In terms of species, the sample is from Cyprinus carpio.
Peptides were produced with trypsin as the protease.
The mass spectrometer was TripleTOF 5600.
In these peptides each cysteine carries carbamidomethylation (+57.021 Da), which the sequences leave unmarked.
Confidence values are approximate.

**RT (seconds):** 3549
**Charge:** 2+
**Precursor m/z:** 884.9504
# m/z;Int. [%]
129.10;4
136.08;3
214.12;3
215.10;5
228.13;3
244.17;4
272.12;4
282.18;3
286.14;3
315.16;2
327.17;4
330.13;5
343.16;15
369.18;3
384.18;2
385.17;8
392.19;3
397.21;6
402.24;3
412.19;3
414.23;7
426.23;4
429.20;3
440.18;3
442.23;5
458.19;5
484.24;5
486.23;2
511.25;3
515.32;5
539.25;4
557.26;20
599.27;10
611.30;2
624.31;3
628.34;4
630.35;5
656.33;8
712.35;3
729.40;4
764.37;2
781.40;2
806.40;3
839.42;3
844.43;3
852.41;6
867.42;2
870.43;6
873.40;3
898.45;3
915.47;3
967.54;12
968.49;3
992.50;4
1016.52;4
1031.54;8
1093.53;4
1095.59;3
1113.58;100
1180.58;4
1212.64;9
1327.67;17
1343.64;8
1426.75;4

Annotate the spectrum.
244.17 [y2 +PK], 402.24 [y4 +SA], 515.32 [y5 +I], 630.35 [y6 +D], 729.40 [y7 +V], 844.43 [y8 +D], 915.47 [y9 +A], 1016.52 [y10 +T], 1113.58 [y11 +P], 1212.64 [y12 +V], 1327.67 [y13 +D], 1426.75 [y14 +V], 228.13 [b3 +AGV], 343.16 [b4 +D], 442.23 [b5 +V], 557.26 [b6 +D], 656.33 [b7 +V], 129.10 [y1-H2O], 898.45 [y9-NH3], 539.25 [b6-H2O], 414.23 [a5], 628.34 [a7], 215.10 [int. VD], 272.12 [int. GVD], 286.14 [int. ADV], 330.13 [int. DVD], 385.17 [int. PTAD], 429.20 [int. VDVD], 484.24 [int. PTADV]

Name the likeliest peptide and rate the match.
1. AGVDVDVPTADVDISAPK 99%